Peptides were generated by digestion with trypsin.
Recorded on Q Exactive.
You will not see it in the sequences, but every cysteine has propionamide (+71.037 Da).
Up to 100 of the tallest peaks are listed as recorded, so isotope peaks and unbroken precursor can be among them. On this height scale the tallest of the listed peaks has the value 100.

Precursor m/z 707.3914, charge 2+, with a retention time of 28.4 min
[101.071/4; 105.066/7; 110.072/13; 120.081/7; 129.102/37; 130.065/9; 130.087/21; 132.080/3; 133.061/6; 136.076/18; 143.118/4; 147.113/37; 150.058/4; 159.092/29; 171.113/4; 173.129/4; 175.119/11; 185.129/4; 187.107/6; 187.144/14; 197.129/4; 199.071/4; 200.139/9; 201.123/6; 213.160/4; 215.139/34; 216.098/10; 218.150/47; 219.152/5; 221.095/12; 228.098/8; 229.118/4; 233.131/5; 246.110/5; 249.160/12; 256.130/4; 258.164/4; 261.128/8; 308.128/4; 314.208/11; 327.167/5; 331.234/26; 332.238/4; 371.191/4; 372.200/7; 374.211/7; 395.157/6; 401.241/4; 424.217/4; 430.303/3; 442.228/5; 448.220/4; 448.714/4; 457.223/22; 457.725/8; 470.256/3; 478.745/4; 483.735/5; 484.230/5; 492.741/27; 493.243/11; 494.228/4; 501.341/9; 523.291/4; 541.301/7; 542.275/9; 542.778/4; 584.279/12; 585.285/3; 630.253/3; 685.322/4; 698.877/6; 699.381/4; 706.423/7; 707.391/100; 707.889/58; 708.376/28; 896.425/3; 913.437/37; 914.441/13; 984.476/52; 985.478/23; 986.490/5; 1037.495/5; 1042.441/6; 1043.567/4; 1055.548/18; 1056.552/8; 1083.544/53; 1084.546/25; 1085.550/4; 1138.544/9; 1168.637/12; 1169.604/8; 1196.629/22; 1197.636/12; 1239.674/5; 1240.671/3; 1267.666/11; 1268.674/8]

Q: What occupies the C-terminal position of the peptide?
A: Residue: lysine (K).

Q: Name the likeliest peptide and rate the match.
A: NTRPDTLDAVLAK (99%)

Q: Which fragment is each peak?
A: 147.113: y1, 218.150: y2, 331.234: y3, 430.303: y4, 501.341: y5, 216.098: b2, 372.200: b3, 584.279: b5, 685.322: b6, 913.437: b8, 457.223: b8^2+, 984.476: b9, 492.741: b9^2+, 1083.544: b10, 542.275: b10^2+, 1196.629: b11, 1267.666: b12, 129.102: y1-H2O, 130.087: y1-NH3, 200.139: y2-H2O, 201.123: y2-NH3, 314.208: y3-NH3, 199.071: b2-NH3, 448.220: b8-H2O^2+, 448.714: b8-NH3^2+, 483.735: b9-H2O^2+, 484.230: b9-NH3^2+, 1055.548: a10, 1168.637: a11, 1239.674: a12, 698.877: precursor-NH3^2+, 707.391: precursor^2+, 143.118: int(AV-CO), 171.113: int(AV), 185.129: int(LA), 187.144: int(TL-CO), 197.129: int(TL-H2O), 213.160: int(VL), 215.139: int(TL), 229.118: int(LD), 219.152: y2 iso1, 332.238: y3 iso1, 457.725: b8^2+ iso1, 493.243: b9^2+ iso1, 542.778: b10^2+ iso1, 585.285: b5 iso1, 699.381: precursor-NH3^2+ iso1, 707.889: precursor^2+ iso1, 914.441: b8 iso1, 985.478: b9 iso1, 986.490: b9 iso2, 1056.552: a10 iso1, 1084.546: b10 iso1, 1085.550: b10 iso2, 1197.636: b11 iso1, 1240.671: a12 iso1, 1268.674: b12 iso1

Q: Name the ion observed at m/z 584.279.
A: The peak at m/z 584.279 belongs to b5, i.e. the first 5 residues (NTRPD), charge 1+.